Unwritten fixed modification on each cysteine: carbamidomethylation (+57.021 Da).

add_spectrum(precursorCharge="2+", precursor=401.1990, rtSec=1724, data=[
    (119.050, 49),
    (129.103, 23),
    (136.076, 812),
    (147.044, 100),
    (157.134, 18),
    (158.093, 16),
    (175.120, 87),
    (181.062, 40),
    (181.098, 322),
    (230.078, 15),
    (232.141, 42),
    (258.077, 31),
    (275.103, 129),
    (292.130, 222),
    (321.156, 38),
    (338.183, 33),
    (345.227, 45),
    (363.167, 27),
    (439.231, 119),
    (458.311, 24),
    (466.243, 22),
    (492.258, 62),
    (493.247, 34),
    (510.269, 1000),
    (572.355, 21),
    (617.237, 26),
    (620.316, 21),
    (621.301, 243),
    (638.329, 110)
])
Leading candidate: YQATYR
Match probability: 99%
Molecular formula: C36H52N10O11; Calculated monoisotopic mass: 800.3817 Da; Precursor error: +2.2 ppm; Explained intensity: 78%; Protein match: Proteasome subunit beta type-5 (PSMB5, P28074); Position in protein: 220-225; Observed mass: 800.383 Da
Peak annotations:
mz,ion
136.076,immonium Y
158.093,y1-17
175.120,y1
275.103,b2-17
292.130,b2
321.156,y2-17
338.183,y2
363.167,b3
439.231,y3
492.258,y4-18
510.269,y4
620.316,y5-18
621.301,y5-17
638.329,y5

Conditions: Sampled organism(s): Homo sapiens. How were the ions fragmented? By HCD.